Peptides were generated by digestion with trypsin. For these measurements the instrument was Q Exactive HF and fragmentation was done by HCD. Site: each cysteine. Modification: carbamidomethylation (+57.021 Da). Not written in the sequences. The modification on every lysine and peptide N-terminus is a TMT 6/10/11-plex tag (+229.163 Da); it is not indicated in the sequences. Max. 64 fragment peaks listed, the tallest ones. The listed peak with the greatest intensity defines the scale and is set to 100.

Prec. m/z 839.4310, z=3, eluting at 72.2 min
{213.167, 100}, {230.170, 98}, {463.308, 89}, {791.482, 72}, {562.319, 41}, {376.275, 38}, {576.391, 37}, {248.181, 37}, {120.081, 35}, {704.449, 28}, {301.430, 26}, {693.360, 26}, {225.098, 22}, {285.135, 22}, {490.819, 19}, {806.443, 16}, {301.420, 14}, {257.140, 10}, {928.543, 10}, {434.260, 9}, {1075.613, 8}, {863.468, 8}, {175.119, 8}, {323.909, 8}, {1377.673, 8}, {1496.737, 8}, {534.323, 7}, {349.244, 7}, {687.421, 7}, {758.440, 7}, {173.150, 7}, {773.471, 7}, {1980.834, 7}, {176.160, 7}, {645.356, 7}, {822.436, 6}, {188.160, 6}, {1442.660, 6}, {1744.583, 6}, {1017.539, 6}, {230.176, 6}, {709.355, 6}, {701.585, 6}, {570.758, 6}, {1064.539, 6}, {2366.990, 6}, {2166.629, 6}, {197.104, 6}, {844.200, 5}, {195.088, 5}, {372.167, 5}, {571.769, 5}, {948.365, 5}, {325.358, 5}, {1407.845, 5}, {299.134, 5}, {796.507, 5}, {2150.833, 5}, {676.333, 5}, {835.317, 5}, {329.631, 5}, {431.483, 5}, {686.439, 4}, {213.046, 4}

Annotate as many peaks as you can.
376.275 y1 +K | 463.308 y2 +S | 576.391 y3 +I | 704.449 y4 +Q | 791.482 y5 +S | 928.543 y6 +H | 1075.613 y7 +F | 434.260 b2 +FG | 562.319 b3 +Q | 693.360 b4 +M | 806.443 b5 +L | 863.468 b6 +G | 1064.539 b8 +SN | 686.439 y4-H2O | 687.421 y4-NH3 | 773.471 y5-H2O | 676.333 b4-NH3 | 1377.673 b11-CH4SO | 349.244 a1 | 534.323 a3 | 197.104 internal HS-CO | 225.098 internal HS | 257.140 internal FH-CO | 285.135 internal FH | 372.167 internal FHS | 120.081 Imm-F | 230.170 intact tag

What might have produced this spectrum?
- FGQMLGSNM(ox)TEFHSQISK (0.99)

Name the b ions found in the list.
b2, b3, b4, b5, b6 and b8.